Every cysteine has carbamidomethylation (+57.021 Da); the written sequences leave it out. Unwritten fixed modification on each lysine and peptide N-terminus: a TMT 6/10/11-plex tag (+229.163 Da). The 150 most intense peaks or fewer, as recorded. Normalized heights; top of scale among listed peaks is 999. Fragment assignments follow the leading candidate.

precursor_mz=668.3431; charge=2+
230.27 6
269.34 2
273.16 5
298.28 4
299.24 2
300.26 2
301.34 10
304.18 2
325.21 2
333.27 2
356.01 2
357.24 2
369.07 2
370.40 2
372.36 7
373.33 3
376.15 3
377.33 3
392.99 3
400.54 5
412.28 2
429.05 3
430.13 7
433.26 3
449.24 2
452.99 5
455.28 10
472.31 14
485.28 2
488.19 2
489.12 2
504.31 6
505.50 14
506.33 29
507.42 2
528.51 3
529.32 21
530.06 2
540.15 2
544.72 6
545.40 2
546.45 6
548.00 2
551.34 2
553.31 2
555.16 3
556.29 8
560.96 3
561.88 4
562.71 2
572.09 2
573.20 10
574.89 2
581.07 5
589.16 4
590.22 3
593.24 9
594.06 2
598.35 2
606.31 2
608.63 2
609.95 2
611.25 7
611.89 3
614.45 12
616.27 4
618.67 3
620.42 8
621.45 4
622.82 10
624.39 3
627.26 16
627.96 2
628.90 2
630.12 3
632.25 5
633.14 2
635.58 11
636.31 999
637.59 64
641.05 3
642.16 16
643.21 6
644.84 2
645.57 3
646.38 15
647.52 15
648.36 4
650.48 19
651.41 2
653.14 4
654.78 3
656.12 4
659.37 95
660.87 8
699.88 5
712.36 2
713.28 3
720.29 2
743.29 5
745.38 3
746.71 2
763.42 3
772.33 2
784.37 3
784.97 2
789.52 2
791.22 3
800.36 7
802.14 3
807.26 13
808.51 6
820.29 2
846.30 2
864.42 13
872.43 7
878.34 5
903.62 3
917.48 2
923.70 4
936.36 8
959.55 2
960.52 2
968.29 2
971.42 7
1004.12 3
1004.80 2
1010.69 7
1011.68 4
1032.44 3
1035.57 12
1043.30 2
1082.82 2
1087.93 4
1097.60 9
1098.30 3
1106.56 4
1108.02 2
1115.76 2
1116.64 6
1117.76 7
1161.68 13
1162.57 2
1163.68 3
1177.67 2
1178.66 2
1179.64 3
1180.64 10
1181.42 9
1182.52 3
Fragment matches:
529.32: b3
659.37: precursor-H2O++
Putative peptide: AVESM[+15.9949]TPAER
ID confidence: 90%
Monoisotopic mass: 1334.6703 Da | Precursor error: +1.0 ppm | Share of listed intensity explained: 6% | Cleavages seen: 1 of 9 | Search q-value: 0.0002 | From protein: HECT E3 ubiquitin ligase (PAPYR_11101, A0ABQ8U8Q8) | Location: 3487-3496 | Organism: Paratrimastix pyriformis | Measured neutral mass: 1334.672 Da | Stretches of unproven order: A1-E3, S4-R10

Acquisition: Origin (species): Paratrimastix pyriformis. Sample conditions: material: cells; tmt channels: differential centrifugation subcellular fractions (LOPIT). Enzymatic digestion was performed using trypsin. Instrument: Orbitrap Fusion; fragmentation: CID. Fragment masses are of low resolution, good to about 0.5 m/z.